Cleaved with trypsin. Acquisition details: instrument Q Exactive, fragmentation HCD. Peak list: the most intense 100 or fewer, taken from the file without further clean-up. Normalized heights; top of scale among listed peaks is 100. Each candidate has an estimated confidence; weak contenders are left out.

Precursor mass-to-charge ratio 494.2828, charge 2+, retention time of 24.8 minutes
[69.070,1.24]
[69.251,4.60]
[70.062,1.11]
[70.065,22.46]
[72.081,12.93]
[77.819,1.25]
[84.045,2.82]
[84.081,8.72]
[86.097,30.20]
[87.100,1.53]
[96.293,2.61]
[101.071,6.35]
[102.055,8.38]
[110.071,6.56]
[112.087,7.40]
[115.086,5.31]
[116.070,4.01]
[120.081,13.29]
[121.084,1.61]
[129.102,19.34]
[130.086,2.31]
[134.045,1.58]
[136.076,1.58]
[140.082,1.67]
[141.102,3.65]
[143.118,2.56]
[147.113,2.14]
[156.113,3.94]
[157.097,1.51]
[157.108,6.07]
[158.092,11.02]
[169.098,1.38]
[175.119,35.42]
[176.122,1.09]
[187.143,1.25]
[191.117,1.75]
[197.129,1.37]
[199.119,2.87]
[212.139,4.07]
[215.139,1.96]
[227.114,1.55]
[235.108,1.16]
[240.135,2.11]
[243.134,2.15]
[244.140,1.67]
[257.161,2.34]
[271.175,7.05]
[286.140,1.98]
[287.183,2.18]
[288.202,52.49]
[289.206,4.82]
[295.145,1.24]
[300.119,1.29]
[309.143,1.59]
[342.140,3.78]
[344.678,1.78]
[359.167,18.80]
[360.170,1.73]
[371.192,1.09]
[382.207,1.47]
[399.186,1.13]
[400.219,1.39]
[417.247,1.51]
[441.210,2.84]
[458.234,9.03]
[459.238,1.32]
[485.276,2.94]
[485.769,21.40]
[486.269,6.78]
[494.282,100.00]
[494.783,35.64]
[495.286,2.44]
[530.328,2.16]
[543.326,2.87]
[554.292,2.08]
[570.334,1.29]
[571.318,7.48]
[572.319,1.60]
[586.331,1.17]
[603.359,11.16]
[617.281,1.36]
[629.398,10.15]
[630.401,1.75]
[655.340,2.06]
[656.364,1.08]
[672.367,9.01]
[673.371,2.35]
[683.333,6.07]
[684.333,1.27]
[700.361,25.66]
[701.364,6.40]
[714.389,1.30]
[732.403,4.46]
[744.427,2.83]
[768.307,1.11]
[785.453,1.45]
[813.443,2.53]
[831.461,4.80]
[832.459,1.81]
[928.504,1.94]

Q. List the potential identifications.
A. RSDVIEIR
Estimated confidence: 0.99

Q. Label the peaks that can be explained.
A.
175.119  y1
288.202  y2
417.247  y3
530.328  y4
629.398  y5
744.427  y6
831.461  y7
359.167  b3
458.234  b4
571.318  b5
700.361  b6
813.443  b7
157.108  y1-H2O
158.092  y1-NH3
271.175  y2-NH3
400.219  y3-NH3
227.114  b2-NH3
342.140  b3-NH3
441.210  b4-NH3
554.292  b5-NH3
683.333  b6-NH3
543.326  a5
672.367  a6
785.453  a7
485.276  p-H2O^2
485.769  p-NH3^2
494.282  p^2
215.139  IE-CO internal
243.134  IE internal
72.081  immonium V
84.045  immonium E-H2O
86.097  immonium L/I
102.055  immonium E
112.087  immonium R-NH3
87.100  immonium L/I M+1
176.122  y1 M+1
289.206  y2 M+1
360.170  b3 M+1
459.238  b4 M+1
486.269  p-NH3^2 M+1
494.783  p^2 M+1
495.286  p^2 M+2
572.319  b5 M+1
630.401  y5 M+1
673.371  a6 M+1
684.333  b6-NH3 M+1
701.364  b6 M+1
832.459  y7 M+1

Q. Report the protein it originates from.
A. Pyruvate kinase I (pykF, P0AD62), residues 197 to 204.

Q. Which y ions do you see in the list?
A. y1, y2, y3, y4, y5, y6 and y7.

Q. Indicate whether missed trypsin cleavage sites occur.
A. Yes: after R1 (1 in all).

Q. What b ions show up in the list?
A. b3, b4, b5, b6 and b7.